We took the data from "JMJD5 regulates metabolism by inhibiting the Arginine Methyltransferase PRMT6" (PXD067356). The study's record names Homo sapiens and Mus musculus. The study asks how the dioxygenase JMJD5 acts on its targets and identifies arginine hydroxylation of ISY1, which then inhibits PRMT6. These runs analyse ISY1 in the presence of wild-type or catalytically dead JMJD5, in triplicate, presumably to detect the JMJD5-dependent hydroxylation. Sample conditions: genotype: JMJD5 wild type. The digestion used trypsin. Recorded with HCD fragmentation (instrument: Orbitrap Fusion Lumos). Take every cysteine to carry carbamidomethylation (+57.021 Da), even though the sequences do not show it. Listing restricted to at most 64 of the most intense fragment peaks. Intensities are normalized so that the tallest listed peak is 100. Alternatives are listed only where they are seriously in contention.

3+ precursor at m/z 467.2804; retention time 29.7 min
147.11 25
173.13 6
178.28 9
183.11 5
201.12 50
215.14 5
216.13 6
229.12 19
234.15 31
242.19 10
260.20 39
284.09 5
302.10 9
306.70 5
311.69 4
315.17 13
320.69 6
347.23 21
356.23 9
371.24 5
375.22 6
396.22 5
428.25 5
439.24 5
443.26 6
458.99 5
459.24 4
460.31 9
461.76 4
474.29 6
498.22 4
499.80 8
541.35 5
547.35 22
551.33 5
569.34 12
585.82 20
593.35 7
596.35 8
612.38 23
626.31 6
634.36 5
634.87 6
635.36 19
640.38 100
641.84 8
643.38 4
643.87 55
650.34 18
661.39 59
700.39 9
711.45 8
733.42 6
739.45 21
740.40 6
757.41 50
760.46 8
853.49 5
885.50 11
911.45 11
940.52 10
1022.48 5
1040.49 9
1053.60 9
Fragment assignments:
640.38: b6
661.39: y6
643.87: y12^2
201.12: internal-SL
234.15: y2
147.11: y1
612.38: a6
547.35: y5
347.23: y3
739.45: b7
635.36: y12-NH3^2
315.17: internal-NSL
569.34: b5
940.52: b9
1053.60: b10
460.31: y4
711.45: a7
760.46: y7
593.35: y11^2
173.13: internal-SL-CO
320.69: b6^2
634.87: y12-H2O^2
216.13: y2-H2O
215.14: b2
371.24: b3
541.35: a5
183.11: internal-SL-H2O
551.33: b5-H2O
853.49: b8
428.25: internal-NSLI
643.38: y6-H2O
461.76: b9-H2O^2
311.69: b6-H2O^2
Assignment: ITRPTAVNSLISK (very strong, 99%)
Mass error: -0.1 ppm; Bonds covered: 11 of 12; From protein: E3 UFM1-protein ligase 1 (UFL1, O94874); Protein positions: 197-209; Protein's organism: Homo sapiens; Termini: one end was not made by the enzyme; Residues whose order the peaks leave open: P4-T5